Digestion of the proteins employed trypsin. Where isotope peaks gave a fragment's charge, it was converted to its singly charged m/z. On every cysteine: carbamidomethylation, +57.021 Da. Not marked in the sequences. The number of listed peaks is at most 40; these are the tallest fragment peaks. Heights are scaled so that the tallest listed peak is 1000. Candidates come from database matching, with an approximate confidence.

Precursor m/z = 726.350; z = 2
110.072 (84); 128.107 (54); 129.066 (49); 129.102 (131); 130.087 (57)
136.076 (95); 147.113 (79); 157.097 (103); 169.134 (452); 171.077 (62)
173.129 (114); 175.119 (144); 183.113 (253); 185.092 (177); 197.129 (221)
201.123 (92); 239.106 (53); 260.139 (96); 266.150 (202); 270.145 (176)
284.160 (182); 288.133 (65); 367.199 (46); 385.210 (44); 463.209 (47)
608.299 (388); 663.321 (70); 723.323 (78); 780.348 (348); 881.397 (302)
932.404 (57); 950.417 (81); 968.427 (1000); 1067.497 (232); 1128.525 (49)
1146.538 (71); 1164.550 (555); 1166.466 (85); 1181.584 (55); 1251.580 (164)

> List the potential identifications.
VTSPVSTGDGTSTSR [99%]

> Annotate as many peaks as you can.
175.119 -> y1, 608.299 -> y6, 723.323 -> y7, 780.348 -> y8, 881.397 -> y9, 968.427 -> y10, 1067.497 -> y11, 1164.550 -> y12, 1251.580 -> y13, 201.123 -> b2, 385.210 -> b4, 950.417 -> y10-H2O, 1146.538 -> y12-H2O, 183.113 -> b2-H2O, 270.145 -> b3-H2O, 367.199 -> b4-H2O, 173.129 -> a2, 157.097 -> int. SP-CO, 169.134 -> int. PV-CO, 185.092 -> int. SP, 197.129 -> int. PV, 266.150 -> int. SPV-H2O, 284.160 -> int. SPV